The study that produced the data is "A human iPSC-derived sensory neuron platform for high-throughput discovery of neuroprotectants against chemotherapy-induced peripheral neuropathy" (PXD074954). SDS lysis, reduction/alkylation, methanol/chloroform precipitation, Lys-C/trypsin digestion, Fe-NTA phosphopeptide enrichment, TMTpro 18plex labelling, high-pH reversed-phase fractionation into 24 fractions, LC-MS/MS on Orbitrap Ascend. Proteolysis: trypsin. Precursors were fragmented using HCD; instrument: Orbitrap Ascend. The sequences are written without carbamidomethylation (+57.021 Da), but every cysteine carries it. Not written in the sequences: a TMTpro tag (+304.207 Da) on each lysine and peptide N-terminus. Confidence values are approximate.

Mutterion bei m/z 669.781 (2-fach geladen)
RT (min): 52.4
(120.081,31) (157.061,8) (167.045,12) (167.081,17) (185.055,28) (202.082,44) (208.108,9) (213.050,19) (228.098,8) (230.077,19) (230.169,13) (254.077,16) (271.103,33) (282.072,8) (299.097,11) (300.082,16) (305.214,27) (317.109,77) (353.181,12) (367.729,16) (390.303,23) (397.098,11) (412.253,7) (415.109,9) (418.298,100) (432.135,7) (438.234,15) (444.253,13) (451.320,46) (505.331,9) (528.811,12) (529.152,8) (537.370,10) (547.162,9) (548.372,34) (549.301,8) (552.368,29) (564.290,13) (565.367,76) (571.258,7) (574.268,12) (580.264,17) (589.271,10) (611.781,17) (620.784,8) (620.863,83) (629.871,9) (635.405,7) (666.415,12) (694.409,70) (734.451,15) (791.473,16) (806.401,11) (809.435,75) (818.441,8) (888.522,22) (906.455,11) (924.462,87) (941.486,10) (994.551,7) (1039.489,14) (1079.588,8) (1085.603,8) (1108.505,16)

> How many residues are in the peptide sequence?
A total of 8 residues.

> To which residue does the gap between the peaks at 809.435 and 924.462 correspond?
Gap of 115.027 observed, consistent with residue mass 115.027 for aspartate (D).

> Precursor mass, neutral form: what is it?
M = (m/z − 1.00728) × 2 = 1337.547 Da.

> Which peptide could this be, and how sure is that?
LFEDDDS[+79.9663]N, probability 90%

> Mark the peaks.
imm F at 120.081 | y2-H3PO4 at 202.082 | tag ion at 305.214 | y3-H3PO4 at 317.109 | a1 at 390.303 | b1 at 418.298 | y4-H3PO4 at 432.135 | a2 at 537.370 | y5-H3PO4 at 547.162 | b2 at 565.367 | precursor-H3PO4^2 at 620.784 | a3 at 666.415 | b3 at 694.409 | b4 at 809.435 | b5-H2O at 906.455 | b5 at 924.462 | b6 at 1039.489 | b7-H3PO4 at 1108.505

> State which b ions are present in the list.
b1, b2, b3, b4, b5 and b6.

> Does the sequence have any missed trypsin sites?
No, none.

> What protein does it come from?
17S U2 SnRNP complex component HTATSF1 (HTATSF1, O43719), residues 696 to 703.

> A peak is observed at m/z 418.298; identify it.
Peak m/z 418.298 -> b1: the first residue (L), charge 1+.